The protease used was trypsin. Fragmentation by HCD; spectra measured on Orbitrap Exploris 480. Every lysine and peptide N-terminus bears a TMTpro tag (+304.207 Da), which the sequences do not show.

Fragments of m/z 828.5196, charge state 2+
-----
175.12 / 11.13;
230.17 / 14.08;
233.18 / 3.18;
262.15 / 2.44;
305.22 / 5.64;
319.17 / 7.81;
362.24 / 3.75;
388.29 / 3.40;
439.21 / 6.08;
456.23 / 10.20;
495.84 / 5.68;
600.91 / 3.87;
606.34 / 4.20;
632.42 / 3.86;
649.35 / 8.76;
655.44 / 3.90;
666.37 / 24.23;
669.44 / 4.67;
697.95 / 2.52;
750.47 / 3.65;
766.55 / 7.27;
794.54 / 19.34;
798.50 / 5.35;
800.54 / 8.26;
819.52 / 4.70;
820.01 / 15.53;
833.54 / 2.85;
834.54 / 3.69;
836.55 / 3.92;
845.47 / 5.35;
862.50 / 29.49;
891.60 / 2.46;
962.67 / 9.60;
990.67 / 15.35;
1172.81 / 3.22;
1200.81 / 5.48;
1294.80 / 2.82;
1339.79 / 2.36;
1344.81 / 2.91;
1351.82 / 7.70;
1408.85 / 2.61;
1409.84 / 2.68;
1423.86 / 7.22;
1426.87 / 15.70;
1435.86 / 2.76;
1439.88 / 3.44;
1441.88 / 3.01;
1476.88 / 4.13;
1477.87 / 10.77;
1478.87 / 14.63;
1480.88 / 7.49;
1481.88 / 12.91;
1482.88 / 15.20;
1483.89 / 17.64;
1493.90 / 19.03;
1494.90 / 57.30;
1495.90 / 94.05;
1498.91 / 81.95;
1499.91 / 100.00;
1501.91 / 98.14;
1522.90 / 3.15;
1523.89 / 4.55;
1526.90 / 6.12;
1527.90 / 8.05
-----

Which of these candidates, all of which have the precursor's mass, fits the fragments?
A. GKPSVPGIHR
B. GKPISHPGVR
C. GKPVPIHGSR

Select C (GKPVPIHGSR). The matched b and y ions number 7 for A, 7 for B and 15 for C.

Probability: 0.99
Peak annotations: y1 (175.12); y2 (262.15); cleaved tag (305.22); y3 (319.17); b1 (362.24); y4-NH3 (439.21); y4 (456.23); b6++ (600.91); y6-NH3 (649.35); y6 (666.37); b7++ (669.44); b8++ (697.95); a2 (766.55); b2 (794.54); precursor-H2O++ (819.52); precursor-NH3++ (820.01); y8-NH3 (845.47); y8 (862.50); b3 (891.60); a4 (962.67); b4 (990.67); a6 (1172.81); b6 (1200.81); y9 (1294.80)